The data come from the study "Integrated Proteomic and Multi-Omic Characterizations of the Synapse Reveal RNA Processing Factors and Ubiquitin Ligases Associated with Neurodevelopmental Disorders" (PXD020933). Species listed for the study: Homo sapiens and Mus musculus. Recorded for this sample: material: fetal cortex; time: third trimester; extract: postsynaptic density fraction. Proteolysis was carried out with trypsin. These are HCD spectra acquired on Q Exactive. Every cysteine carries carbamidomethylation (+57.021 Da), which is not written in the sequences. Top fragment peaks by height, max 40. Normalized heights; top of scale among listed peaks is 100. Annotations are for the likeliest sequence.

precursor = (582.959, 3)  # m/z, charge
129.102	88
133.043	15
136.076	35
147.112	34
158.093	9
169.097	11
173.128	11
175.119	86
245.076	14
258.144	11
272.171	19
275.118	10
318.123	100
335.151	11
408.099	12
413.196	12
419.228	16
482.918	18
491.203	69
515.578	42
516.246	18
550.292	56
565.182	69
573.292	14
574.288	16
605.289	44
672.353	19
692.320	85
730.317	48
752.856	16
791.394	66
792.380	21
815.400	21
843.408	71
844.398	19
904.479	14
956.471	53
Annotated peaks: 147.11: y1 | 419.23: y5 | 605.29: y7 | 692.32: y8 | 791.39: y9 | 904.48: y10 | 245.08: b2 | 730.32: b6 | 843.41: b7 | 956.47: b8 | 129.10: y1-H2O | 258.14: y3-NH3 | 413.20: b7-H2O 2+ | 792.38: b16-NH3 2+ | 815.40: a7
Leading candidate: DERNQSIIVSGESGAGK (prob. 0.99)
Molecular formula: C70H119N23O29; Theoretical neutral mass: 1745.8544 Da; Matched intensity: 47%